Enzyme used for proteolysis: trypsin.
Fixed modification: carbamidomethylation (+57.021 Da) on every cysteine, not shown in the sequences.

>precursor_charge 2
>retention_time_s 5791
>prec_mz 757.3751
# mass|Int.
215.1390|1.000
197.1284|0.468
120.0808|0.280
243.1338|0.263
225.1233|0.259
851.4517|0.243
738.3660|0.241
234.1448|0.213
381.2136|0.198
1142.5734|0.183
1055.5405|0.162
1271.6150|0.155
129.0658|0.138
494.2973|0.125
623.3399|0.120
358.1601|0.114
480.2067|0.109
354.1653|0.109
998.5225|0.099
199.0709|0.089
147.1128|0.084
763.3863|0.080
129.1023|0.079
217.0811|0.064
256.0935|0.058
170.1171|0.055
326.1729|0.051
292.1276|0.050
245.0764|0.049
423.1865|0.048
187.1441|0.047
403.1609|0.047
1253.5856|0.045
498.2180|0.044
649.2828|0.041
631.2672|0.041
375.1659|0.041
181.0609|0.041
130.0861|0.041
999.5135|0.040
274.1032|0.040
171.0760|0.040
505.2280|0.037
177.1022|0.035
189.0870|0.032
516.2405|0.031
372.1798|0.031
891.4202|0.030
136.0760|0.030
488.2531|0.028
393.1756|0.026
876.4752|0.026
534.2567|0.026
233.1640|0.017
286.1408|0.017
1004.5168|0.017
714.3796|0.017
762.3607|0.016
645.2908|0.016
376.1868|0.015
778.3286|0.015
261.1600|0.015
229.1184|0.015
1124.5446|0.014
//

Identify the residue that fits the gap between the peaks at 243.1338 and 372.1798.
The observed gap, 129.0460, agrees with the residue mass of glutamate (E), 129.0426.

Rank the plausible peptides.
EIESGFIDELFSK
Probability: 99%
Alternatives: none found

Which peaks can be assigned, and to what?
imm F 120.0808; y1-H2O 129.1023; y1-NH3 130.0861; y1 147.1128; ES-CO internal 189.0870; ES-H2O internal 199.0709; a2 215.1390; ES internal 217.0811; b2-H2O 225.1233; ID internal 229.1184; FI-CO internal 233.1640; y2 234.1448; b2 243.1338; DE internal 245.0764; ESG-H2O internal 256.0935; FI internal 261.1600; ESG internal 274.1032; SGF internal 292.1276; b3-H2O 354.1653; IDE internal 358.1601; b3 372.1798; FID internal 376.1868; y3 381.2136; y4 494.2973; b5-H2O 498.2180; FIDE internal 505.2280; y5 623.3399; b6-H2O 645.2908; y6 738.3660; y7 851.4517; y8 998.5225; y9 1055.5405; y10 1142.5734; y11 1271.6150

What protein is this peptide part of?
Polyprenyl synthetase family protein (RGC63_03610, A0AAW9KD03, Helicobacter pylori), residues 19 to 31; it is shared, with other genes numbering 12.